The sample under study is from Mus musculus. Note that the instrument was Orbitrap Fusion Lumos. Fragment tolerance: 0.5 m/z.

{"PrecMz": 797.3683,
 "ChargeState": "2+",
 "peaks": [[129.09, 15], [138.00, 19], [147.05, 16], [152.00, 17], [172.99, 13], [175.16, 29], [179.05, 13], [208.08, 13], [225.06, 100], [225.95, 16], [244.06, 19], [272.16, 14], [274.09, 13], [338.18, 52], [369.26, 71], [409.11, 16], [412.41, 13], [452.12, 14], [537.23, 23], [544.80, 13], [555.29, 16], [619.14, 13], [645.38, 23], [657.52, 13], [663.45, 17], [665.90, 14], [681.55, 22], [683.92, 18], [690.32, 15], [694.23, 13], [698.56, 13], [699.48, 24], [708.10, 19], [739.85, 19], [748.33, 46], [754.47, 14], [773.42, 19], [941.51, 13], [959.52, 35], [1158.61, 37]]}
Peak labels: 175.16 [y1 +R]; 272.16 [y2 +P]; 369.26 [y3 +P]; 225.06 [b2 +SH]; 338.18 [b3 +I]; 409.11 [b4 +A]; 537.23 [b5 +Q]; 452.12 [y4-H3PO4]; 773.42 [y7-H3PO4]; 959.52 [y8-H3PO4]; 1158.61 [y10-H3PO4]; 208.08 [b2-NH3]; 748.33 [prec-H3PO4 2+]
Potential peptides:
  SHIAQWSPHT[Phospho]PPR	tentative, 60%
  SHIAQWS[Phospho]PHTPPR	tentative, 40%
From protein: Interleukin-6 receptor subunit beta (Il6st, Q00560); Protein positions: 659-671